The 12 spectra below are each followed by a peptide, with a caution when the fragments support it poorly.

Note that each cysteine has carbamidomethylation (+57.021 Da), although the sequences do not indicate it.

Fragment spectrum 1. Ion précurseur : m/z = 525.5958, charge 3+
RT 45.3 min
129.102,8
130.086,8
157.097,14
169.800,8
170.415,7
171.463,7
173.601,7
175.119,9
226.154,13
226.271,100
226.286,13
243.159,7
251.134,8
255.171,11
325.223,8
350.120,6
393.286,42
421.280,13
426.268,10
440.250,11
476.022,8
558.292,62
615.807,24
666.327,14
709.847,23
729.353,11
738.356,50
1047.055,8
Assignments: 129.102 [a_2]; 157.097 [b_2]; 175.119 [y_1]; 558.292 [y_9++]; 615.807 [y_10++]; 666.327 [y_11++]; 709.847 [y_12++]; 729.353 [y_13-H2O++]; 738.356 [y_13++]
Peptide: VGSTN(+0.98)GVQEELERR - 90%
PTMs: deamidation on N5; Precursor mass error: -2.6 ppm; Explained intensity: 42%; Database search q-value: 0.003

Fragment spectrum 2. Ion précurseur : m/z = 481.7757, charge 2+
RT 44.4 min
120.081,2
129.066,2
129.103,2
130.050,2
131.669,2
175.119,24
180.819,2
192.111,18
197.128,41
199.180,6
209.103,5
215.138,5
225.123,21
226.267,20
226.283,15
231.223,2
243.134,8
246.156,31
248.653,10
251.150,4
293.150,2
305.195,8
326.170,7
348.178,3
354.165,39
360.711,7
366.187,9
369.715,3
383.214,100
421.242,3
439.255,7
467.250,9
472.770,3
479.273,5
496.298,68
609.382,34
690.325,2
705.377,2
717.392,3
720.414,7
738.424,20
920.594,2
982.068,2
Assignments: 175.119 [y_1]; 209.103 [int(HA)]; 215.138 [a_2]; 225.123 [b_2-H2O]; 243.134 [b_2]; 246.156 [y_2]; 248.653 [y_4++]; 251.150 [int(IH)]; 305.195 [y_5++]; 326.170 [a_3]; 354.165 [b_3]; 360.711 [y_6++]; 366.187 [y_3-NH3]; 383.214 [y_3]; 439.255 [a_4]; 467.250 [b_4]; 472.770 [precursor-H2O++]; 479.273 [y_4-NH3]; 496.298 [y_4]; 609.382 [y_5]; 717.392 [b_6]; 720.414 [y_6]
Peptide: ELE(-18.01)LIHAR - 55% or E(-18.01)LELIHAR - 30%
The doubt is over which residue is modified.

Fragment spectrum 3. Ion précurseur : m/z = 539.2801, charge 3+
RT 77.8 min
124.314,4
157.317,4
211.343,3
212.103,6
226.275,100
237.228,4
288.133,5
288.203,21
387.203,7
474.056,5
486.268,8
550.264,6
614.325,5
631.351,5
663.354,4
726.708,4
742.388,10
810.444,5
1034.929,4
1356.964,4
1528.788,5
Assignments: 288.203 [y_2]; 387.203 [b_3]; 486.268 [b_4]; 550.264 [y_4]; 614.325 [b_5]; 663.354 [y_5]; 742.388 [b_6]; 810.444 [y_7-CH4SO]
Peptide: VPW(+3.99)VQQPNIM(+15.99)DIR - 85%
PTMs: oxidation to kynurenine on W3 and oxidation on M10; Precursor mass error: -0.2 ppm; Explained intensity: 30%; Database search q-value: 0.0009

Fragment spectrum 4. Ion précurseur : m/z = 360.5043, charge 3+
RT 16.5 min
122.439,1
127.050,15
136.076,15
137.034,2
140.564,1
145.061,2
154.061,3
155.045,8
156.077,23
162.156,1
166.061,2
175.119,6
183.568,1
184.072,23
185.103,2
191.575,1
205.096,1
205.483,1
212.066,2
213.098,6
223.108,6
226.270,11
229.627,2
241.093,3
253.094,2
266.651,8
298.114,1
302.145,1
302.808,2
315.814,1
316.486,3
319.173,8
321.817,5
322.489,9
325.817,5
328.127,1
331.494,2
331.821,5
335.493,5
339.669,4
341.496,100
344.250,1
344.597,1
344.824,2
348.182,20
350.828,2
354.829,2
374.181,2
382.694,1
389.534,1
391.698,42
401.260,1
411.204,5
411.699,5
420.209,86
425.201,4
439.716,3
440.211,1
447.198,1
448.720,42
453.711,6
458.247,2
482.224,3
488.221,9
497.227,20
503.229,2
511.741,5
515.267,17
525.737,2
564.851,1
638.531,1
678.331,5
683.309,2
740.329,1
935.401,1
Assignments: 127.050 [int(GS(-18.01))]; 136.076 [imm(Y)]; 145.061 [int(GS)]; 156.077 [a_3]; 166.061 [b_3-H2O]; 175.119 [y_1]; 184.072 [b_3]; 213.098 [a_4]; 229.627 [y_4-NH3++]; 241.093 [b_4]; 266.651 [y_5++]; 298.114 [b_5]; 302.145 [y_3-NH3]; 319.173 [y_3]; 322.489 [y_10+++]; 339.669 [y_6-NH3++]; 341.496 [y_11+++]; 348.182 [y_6++]; 354.829 [precursor-NH3+++]; 382.694 [y_7-H2O++]; 391.698 [y_7++]; 411.204 [y_8-H2O++]; 411.699 [y_8-NH3++]; 420.209 [y_8++]; 439.716 [y_9-H2O++]; 440.211 [y_9-NH3++]; 448.720 [y_9++]; 458.247 [y_4-NH3]; 503.229 [y_11-NH3++]; 511.741 [y_11++]; 515.267 [y_5-NH3]; 678.331 [y_6-NH3]
Peptide: GGS(-18.01)GGSYGRGSR - 85%
PTMs: dehydration on S3; Precursor mass error: +0.6 ppm; Explained intensity: 77%; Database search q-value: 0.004

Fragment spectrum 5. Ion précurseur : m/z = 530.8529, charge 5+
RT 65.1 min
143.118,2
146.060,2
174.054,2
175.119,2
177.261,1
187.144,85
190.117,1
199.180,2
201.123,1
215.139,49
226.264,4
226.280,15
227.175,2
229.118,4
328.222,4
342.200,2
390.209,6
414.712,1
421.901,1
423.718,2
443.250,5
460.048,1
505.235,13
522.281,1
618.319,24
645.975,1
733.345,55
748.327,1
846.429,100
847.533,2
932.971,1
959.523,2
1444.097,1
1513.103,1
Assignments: 175.119 [y_1]; 342.200 [int(DLL)]; 414.712 [y_7-H2O++]; 423.718 [y_7++]; 443.250 [int(LLES)]; 505.235 [y_4]; 618.319 [y_5]; 846.429 [y_7]
Peptide: EELDEIEN(+0.98)AFLQERSDLLESNR - 35% or EELDEIENAFLQ(+0.98)ERSDLLESNR - 5%

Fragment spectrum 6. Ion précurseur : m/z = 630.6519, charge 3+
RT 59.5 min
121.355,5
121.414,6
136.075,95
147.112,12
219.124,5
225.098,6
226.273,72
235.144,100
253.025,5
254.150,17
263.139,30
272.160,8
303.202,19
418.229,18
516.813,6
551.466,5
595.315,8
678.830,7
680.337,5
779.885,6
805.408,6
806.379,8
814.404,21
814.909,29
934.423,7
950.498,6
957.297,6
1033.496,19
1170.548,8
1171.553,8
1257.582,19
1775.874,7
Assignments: 136.075 [imm(Y)]; 147.112 [y_1]; 225.098 [int(SH)]; 235.144 [a_2]; 254.150 [int(VAT-H2O)]; 263.139 [b_2]; 272.160 [int(VAT)]; 303.202 [y_3]; 418.229 [y_4]; 678.830 [y_12++]; 805.408 [y_15-H2O++]; 814.404 [y_15++]; 814.909 [y_15++ isotope]; 934.423 [y_8]; 1033.496 [y_9]; 1170.548 [y_10]; 1171.553 [y_10 isotope]; 1257.582 [y_11]
Peptide: YVATVVSHVQQMEN(+0.98)GVK - 98%
PTMs: deamidation on N14; Precursor mass error: -0.8 ppm; Explained intensity: 74%; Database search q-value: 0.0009

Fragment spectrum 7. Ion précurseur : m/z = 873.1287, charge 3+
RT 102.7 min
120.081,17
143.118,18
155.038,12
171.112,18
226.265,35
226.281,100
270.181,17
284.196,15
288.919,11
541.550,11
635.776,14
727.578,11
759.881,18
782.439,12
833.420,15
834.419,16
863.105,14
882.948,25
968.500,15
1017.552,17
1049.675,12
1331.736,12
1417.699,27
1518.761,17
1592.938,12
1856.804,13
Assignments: 120.081 [imm(F)]; 143.118 [a_2]; 171.112 [b_2]; 270.181 [int(VGI)]; 284.196 [b_3]; 759.881 [y_14++]; 833.420 [y_15++]; 882.948 [y_16++]; 1017.552 [y_9]; 1417.699 [y_13]; 1518.761 [y_14]
Peptide: GLLEGNVGIVFTN(+0.98)GDLSQVKDEIAK - 85%
PTMs: deamidation on N13; Precursor mass error: -0.1 ppm; Explained intensity: 40%; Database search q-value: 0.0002

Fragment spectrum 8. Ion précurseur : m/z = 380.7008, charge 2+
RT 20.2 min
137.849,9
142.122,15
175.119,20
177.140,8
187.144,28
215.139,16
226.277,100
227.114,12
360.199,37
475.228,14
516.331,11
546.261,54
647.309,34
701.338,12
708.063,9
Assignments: 175.119 [y_1]; 187.144 [a_2]; 215.139 [b_2]; 360.199 [y_3]; 475.228 [y_4]; 546.261 [y_5]; 647.309 [y_6]
Peptide: LTAN(+0.98)GQR - 98%
PTMs: deamidation on N4; Precursor mass error: -0.6 ppm; Explained intensity: 53%; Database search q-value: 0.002

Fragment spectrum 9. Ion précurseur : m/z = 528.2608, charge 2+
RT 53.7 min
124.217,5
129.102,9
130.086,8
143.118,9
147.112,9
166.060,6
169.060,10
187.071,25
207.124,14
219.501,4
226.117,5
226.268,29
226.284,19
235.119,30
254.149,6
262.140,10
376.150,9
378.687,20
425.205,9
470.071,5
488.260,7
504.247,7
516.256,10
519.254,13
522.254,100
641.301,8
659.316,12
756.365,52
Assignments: 129.102 [y_1-H2O]; 130.086 [y_1-NH3]; 147.112 [y_1]; 169.060 [b_2-H2O]; 187.071 [b_2]; 207.124 [int(PH-CO)]; 235.119 [int(PH)]; 262.140 [y_2]; 376.150 [int(PYD)]; 378.687 [y_6++]; 425.205 [y_3]; 504.247 [y_4-H2O]; 516.256 [b_5-H2O]; 519.254 [precursor-H2O++]; 522.254 [y_4]; 641.301 [y_5-H2O]; 659.316 [y_5]; 756.365 [y_6]
Peptide: EGIPHPYDK - 99%
PTMs: none; Precursor mass error: -1.2 ppm; Explained intensity: 79%; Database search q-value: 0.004; Cleavage: one end was not made by the enzyme

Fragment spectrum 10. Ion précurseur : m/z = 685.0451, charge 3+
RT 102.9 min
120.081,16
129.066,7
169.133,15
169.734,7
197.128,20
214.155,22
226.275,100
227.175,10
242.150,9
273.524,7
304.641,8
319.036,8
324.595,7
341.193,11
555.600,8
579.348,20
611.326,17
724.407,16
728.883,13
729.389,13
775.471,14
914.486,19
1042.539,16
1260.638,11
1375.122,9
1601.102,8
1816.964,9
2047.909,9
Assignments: 120.081 [imm(F)]; 169.133 [int(PV-CO)]; 197.128 [int(PV)]; 214.155 [a_2]; 227.175 [int(IL)]; 242.150 [b_2]; 341.193 [y_3]; 579.348 [b_5-H2O]; 611.326 [y_6]; 724.407 [y_7]; 728.883 [y_13++]; 729.389 [y_13++ isotope]; 775.471 [b_7-H2O]; 914.486 [y_8]; 1042.539 [y_9]; 1260.638 [y_11]
Peptide: QILIEPVFAQW(+3.99)IQAAHGK - 40%

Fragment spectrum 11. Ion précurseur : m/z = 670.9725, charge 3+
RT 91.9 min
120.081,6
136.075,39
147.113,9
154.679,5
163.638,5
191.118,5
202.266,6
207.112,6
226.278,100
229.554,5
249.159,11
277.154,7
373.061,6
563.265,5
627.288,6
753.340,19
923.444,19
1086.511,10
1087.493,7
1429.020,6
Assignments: 120.081 [imm(F)]; 136.075 [imm(Y)]; 147.113 [y_1]; 249.159 [a_2]; 277.154 [b_2]; 563.265 [y_5]; 753.340 [y_6]; 923.444 [y_8]; 1086.511 [y_9]
Peptide: IYSFNEGNYGLW(+3.99)DDSVK - 40%

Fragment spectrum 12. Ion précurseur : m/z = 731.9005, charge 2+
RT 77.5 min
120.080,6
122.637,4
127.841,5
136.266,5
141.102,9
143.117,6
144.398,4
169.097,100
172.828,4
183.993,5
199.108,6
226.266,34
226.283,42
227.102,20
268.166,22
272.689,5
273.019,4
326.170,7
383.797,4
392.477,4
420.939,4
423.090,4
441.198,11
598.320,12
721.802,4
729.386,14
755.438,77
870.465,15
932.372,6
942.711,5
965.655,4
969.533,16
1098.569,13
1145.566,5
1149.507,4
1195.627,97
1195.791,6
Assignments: 141.102 [a_2]; 169.097 [b_2]; 199.108 [int(PE-CO)]; 227.102 [int(PE)]; 268.166 [b_3]; 326.170 [int(VPE)]; 441.198 [int(PEVD)]; 598.320 [y_11++]; 755.438 [y_7]; 870.465 [y_8]; 969.533 [y_9]; 1098.569 [y_10]; 1195.627 [y_11]
Peptide: PAVPEVDPAVELAR - 90%
PTMs: none; Precursor mass error: +2.5 ppm; Explained intensity: 68%; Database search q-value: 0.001

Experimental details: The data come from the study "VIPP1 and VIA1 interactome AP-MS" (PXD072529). Species listed for the study: Synechocystis sp. PCC 6803 and Chlamydomonas reinhardtii. The sample: extract: co-immunoprecipitation eluate, in-gel trypsin digest. Protein digestion was performed with trypsin. Fragmented using HCD.